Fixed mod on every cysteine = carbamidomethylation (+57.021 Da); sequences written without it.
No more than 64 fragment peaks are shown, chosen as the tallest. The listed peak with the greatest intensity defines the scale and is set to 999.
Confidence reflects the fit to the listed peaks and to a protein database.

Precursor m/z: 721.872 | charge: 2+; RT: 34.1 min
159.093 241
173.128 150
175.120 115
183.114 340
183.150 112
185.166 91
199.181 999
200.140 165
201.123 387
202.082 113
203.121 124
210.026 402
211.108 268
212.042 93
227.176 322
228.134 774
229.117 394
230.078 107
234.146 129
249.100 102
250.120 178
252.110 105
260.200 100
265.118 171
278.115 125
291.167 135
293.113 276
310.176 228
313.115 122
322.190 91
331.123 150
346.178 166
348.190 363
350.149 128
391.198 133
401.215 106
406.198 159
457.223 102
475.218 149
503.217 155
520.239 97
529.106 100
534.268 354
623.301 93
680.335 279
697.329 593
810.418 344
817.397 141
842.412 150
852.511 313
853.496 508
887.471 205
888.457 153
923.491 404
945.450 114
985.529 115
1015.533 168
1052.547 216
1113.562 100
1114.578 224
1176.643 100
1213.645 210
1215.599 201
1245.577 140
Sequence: LNYELIYWNSK
Match probability: 99%
Other candidates: none
PTMs: none | Elemental formula: C69H99N15O19 | Backbone bonds with an ion: 8 of 10 | Precursor neutral mass: 1441.729 Da | Order not fixed by the main ion series: L1-N2, S10-K11
Annotated peaks: 159.093 -> imm W, 200.140 -> a2, 211.108 -> b2-NH3, 228.134 -> b2, 234.146 -> y2, 348.190 -> y3, 391.198 -> b3, 406.198 -> int YEL, 503.217 -> b4-NH3, 520.239 -> b4, 534.268 -> y4, 697.329 -> y5, 810.418 -> y6, 923.491 -> y7, 1052.547 -> y8, 1215.599 -> y9

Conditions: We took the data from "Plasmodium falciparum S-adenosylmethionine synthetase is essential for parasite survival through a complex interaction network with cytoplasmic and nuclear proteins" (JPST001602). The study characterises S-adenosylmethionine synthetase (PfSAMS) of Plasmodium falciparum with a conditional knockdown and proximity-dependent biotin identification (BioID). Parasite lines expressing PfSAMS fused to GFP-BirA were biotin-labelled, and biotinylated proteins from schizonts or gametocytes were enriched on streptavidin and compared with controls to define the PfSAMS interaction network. Experimental condition: organism: Plasmodium falciparum; strain: NF54; extract: streptavidin pull-down of biotinylated proteins; method: nanoLC-MS/MS Orbitrap Exploris 480 DDA positive mode. The proteins underwent trypsin digestion. These are HCD spectra.